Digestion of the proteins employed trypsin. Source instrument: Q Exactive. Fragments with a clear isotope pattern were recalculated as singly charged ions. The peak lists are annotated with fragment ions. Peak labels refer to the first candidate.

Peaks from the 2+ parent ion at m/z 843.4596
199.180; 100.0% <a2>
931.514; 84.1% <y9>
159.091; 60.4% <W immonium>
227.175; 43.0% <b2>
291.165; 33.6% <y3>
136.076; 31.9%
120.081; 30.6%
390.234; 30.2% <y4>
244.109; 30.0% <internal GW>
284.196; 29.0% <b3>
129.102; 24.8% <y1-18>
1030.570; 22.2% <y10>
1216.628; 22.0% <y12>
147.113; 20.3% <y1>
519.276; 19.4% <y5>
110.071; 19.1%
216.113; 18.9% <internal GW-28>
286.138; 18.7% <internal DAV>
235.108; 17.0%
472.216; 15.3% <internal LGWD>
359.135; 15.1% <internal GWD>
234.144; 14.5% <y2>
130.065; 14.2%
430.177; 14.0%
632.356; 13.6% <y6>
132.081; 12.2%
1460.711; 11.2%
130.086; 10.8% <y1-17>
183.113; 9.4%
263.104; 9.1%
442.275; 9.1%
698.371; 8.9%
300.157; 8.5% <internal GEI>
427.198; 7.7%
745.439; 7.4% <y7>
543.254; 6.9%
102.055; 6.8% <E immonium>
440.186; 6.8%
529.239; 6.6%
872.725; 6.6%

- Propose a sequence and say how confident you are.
  1. ILGWDAVGEIIEVGSK [99%]

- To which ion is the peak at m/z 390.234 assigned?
  The ion y4 accounts for m/z 390.234: the last 4 residues (VGSK), charge 1+.